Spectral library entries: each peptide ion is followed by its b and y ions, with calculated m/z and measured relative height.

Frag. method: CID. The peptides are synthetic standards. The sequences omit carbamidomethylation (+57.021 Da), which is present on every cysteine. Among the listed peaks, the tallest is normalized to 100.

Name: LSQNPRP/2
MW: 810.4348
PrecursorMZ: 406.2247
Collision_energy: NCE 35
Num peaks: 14
116.071 7 y1
201.123 36 b2
272.172 9 y2
306.167 96 y5^2
329.182 17 b3
348.693 72 b6^2
349.683 14 y6^2
369.224 98 y3
443.225 52 b4
483.267 91 y4
540.278 3 b5
611.326 100 y5
696.379 78 b6
698.358 37 y6

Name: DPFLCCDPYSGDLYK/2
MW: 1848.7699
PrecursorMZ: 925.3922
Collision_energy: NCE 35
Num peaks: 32
310.176 4 y2
360.155 31 b3
423.206 7 y7^2
423.260 7 y3
471.732 1 y8^2
473.239 24 b4
529.245 1 y9^2
538.287 3 y4
595.309 11 y5
609.261 1 y10^2
633.270 24 b5
682.341 24 y6
689.276 15 y11^2
745.818 8 y12^2
793.301 18 b6
819.352 24 y13^2
845.404 4 y7
867.879 17 y14^2
908.328 46 b7
942.457 81 y8
1005.380 1 b8
1057.484 36 y9
1168.444 16 b9
1217.514 53 y10
1255.476 8 b10
1312.497 2 b11
1377.545 100 y11
1427.524 8 b12
1490.629 28 y12
1540.608 8 b13
1637.697 4 y13
1703.672 8 b14

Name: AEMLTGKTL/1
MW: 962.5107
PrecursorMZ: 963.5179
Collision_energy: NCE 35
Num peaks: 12
332.127 4 b3
361.245 7 y3
418.266 7 y4
445.212 8 b4
519.314 15 y5
546.259 17 b5
603.281 17 b6
632.398 14 y6
731.376 37 b7
763.438 30 y7
832.423 100 b8
892.481 1 y8

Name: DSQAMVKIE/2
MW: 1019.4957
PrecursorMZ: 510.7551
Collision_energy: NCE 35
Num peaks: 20
148.060 7 y1
203.066 3 b2
261.145 36 y2
310.178 1 y5^2
331.125 11 b3
380.687 15 b7^2
389.239 100 y3
402.162 45 b4
409.726 33 y7^2
437.229 24 b8^2
453.242 7 y8^2
488.308 70 y4
533.202 35 b5
619.348 70 y5
632.271 91 b6
690.385 70 y6
760.366 32 b7
818.444 5 y7
873.450 74 b8
905.476 1 y8

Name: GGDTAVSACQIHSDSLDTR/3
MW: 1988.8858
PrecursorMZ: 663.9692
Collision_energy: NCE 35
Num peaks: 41
230.077 1 b3
276.167 10 y2
296.158 1 y5^2
331.125 4 b4
353.672 1 y6^2
391.194 1 y3
397.188 1 y7^2
402.162 16 b5
465.717 6 y8^2
501.230 20 b6
504.278 1 y4
522.259 2 y9^2
586.289 3 y10^2
588.262 8 b7
591.310 2 y5
599.269 2 b12^2
642.786 1 b13^2
659.299 1 b8
666.304 1 y11^2
700.299 1 b14^2
701.823 29 y12^2
706.337 1 y6
743.815 1 b15^2
745.339 100 y13^2
793.369 2 y7
794.873 97 y14^2
800.357 1 b16^2
819.330 1 b9
830.391 25 y15^2
857.870 8 b17^2
880.915 5 y16^2
908.394 1 b18^2
930.428 2 y8
938.429 1 y17^2
947.389 1 b10
966.939 1 y18^2
1043.512 1 y9
1060.473 1 b11
1171.570 1 y10
1197.532 1 b12
1588.738 1 y14

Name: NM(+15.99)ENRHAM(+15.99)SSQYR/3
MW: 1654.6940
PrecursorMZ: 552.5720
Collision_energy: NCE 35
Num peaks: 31
175.119 3 y1
233.624 1 y3^2
262.086 12 b2
277.140 1 y4^2
331.140 1 b5^2
338.182 5 y2
391.128 12 b3
394.174 5 y6^2
399.669 100 b6^2
429.692 11 y7^2
435.188 24 b7^2
466.241 5 y3
498.222 16 y8^2
505.171 17 b4
508.705 27 b8^2
552.221 1 b9^2
553.273 1 y4
576.272 7 y9^2
633.294 44 y10^2
640.305 48 y5
659.767 7 b11^2
661.272 7 b5
697.815 99 y11^2
741.298 15 b12^2
771.333 7 y12^2
787.340 23 y6
798.331 16 b6
858.377 12 y7
869.368 4 b7
995.436 2 y8
1190.468 1 b10

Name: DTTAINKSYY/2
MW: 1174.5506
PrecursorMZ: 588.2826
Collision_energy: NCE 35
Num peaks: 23
182.081 25 y1
217.082 3 b2
318.130 1 b3
337.661 1 y5^2
345.145 18 y2
389.167 10 b4
394.203 1 y6^2
416.214 1 b8^2
429.721 1 y7^2
432.177 4 y3
480.245 14 y8^2
497.746 11 b9^2
502.251 16 b5
530.769 1 y9^2
560.271 5 y4
616.294 3 b6
674.314 33 y5
744.389 5 b7
787.398 28 y6
831.421 24 b8
858.436 10 y7
959.483 9 y8
994.484 100 b9

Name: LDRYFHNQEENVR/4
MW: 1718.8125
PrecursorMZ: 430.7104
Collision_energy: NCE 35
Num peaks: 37
137.597 1 y2^2
175.119 12 y1
193.113 1 b3^2
194.619 4 y3^2
229.118 2 b2
259.140 2 y4^2
274.187 33 y2
278.142 1 b6^3
316.156 1 b7^3
323.661 1 y5^2
342.497 2 y8^3
348.179 1 b5^2
358.842 9 b8^3
385.219 1 b3
388.230 100 y3
391.520 3 y9^3
416.709 5 b6^2
444.870 100 b10^3
473.730 7 b7^2
482.885 9 b11^3
497.908 8 y11^3
513.242 2 y8^2
515.908 4 b12^3
517.273 37 y4
536.250 18 y12^3
537.759 43 b8^2
548.283 1 b4
586.776 1 y9^2
602.281 64 b9^2
646.315 2 y5
666.802 13 b10^2
695.351 1 b5
723.823 13 b11^2
746.358 1 y11^2
774.374 1 y6
832.410 1 b6
946.453 1 b7

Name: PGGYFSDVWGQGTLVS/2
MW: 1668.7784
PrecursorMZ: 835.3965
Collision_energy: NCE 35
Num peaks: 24
318.202 1 y3
375.166 2 b4
419.250 1 y4
476.271 6 y5
522.235 7 b5
604.330 4 y6
609.267 6 b6
661.352 42 y7
724.294 100 b7
823.362 48 b8
847.431 30 y8
946.499 7 y9
1009.441 60 b9
1061.526 4 y10
1066.463 5 b10
1148.558 8 y11
1194.521 22 b11
1251.543 3 b12
1295.627 5 y12
1352.591 8 b13
1458.690 1 y13
1465.675 22 b14
1515.711 1 y14
1564.743 1 b15

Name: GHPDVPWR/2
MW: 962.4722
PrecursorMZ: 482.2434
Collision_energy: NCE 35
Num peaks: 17
175.119 1 y1
195.088 43 b2
279.163 1 y4^2
292.140 1 b3
302.148 1 b6^2
361.198 1 y2
385.203 5 y6^2
395.188 1 b7^2
407.167 3 b4
453.733 2 y7^2
458.251 3 y3
506.236 3 b5
557.319 9 y4
603.289 1 b6
672.346 1 y5
769.399 100 y6
789.368 1 b7

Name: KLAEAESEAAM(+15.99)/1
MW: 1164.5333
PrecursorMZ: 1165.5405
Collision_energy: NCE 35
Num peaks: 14
437.170 1 y4
442.266 2 b4
513.303 3 b5
524.202 1 y5
642.346 13 b6
653.245 1 y6
724.282 3 y7
729.378 7 b7
853.324 2 y8
858.420 31 b8
924.362 2 y9
929.457 49 b9
1000.495 100 b10
1037.446 2 y10

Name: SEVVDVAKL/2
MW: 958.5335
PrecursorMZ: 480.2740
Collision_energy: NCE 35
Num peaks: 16
217.082 58 b2
260.197 19 y2
316.150 35 b3
331.234 11 y3
372.237 7 y7^2
414.727 74 b8^2
430.302 9 y4
436.758 1 y8^2
530.246 7 b5
545.329 35 y5
629.314 14 b6
644.398 64 y6
700.351 41 b7
743.466 100 y7
828.446 45 b8
872.509 1 y8

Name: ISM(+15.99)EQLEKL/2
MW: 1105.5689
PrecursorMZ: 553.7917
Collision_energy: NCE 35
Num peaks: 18
201.123 8 b2
260.197 46 y2
348.159 3 b3
380.216 1 y6^2
389.239 22 y3
453.734 27 y7^2
477.201 10 b4
488.244 22 b8^2
497.250 27 y8^2
502.324 25 y4
605.260 25 b5
630.382 14 y5
718.344 22 b6
759.425 29 y6
847.387 100 b7
906.460 34 y7
975.482 18 b8
993.492 33 y8